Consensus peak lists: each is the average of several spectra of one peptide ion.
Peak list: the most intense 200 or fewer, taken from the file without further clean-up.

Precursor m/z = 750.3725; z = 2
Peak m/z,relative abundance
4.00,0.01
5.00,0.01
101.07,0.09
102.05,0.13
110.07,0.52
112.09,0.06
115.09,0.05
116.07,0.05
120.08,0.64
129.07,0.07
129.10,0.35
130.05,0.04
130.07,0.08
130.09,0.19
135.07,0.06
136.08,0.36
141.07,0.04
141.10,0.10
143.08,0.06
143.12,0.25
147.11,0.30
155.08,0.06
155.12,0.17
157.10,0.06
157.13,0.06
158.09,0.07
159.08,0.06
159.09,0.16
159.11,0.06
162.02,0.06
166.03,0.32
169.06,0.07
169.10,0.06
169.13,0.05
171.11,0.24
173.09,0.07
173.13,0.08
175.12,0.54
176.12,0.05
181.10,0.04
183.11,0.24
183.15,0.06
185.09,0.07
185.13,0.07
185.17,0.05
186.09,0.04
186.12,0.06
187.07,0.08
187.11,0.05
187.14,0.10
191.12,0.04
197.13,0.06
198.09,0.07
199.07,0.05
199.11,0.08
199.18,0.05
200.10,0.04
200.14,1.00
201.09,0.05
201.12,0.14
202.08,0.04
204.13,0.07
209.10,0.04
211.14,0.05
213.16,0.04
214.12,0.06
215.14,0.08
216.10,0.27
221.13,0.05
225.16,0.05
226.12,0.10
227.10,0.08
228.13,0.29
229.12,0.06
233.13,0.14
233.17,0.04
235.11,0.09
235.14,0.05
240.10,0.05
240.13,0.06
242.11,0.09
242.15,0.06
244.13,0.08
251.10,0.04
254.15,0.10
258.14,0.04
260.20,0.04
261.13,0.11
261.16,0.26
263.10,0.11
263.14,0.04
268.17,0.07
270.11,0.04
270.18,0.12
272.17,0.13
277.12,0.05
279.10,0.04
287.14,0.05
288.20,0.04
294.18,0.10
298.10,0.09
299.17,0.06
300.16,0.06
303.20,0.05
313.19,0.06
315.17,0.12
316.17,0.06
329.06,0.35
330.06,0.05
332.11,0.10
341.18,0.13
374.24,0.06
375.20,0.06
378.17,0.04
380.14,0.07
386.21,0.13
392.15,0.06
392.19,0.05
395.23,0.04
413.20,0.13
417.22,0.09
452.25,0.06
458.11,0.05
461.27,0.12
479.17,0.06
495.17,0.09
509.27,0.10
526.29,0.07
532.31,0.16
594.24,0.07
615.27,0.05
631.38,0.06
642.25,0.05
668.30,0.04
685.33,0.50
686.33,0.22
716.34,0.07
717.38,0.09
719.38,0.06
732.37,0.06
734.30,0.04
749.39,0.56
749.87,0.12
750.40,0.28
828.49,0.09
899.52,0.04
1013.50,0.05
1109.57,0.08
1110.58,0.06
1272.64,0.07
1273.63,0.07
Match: NLFDTDYVASINK (secure)
Chemical formula: C67H102N16O23
Monoisotopic mass: 1498.7304 Da
Bonds covered: 8 of 12
From protein: Catecholate siderophore receptor Fiu (fiu, P75780)
Order taken from the database: N1-L2, D4-Y7
Fragment matches:
* 120.08 = F immonium
* 129.10 = y1-H2O+
* 130.09 = y1-NH3+
* 136.08 = Y immonium
* 147.11 = y1+
* 200.14 = a2+
* 228.13 = b2+
* 240.13 = internal VAS-H2O
* 244.13 = y2-NH3+
* 258.14 = internal VAS
* 261.16 = y2+
* 315.17 = internal SIN
* 332.11 = internal DTD
* 374.24 = y3+
* 375.20 = b3+
* 378.17 = internal DYV
* 380.14 = internal TDY
* 386.21 = internal ASIN
* 461.27 = y4+
* 479.17 = internal FDTD
* 495.17 = internal DTDY
* 532.31 = y5+
* 631.38 = y6+

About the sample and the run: Material from Escherichia coli was analysed. Fragmentation technique: HCD.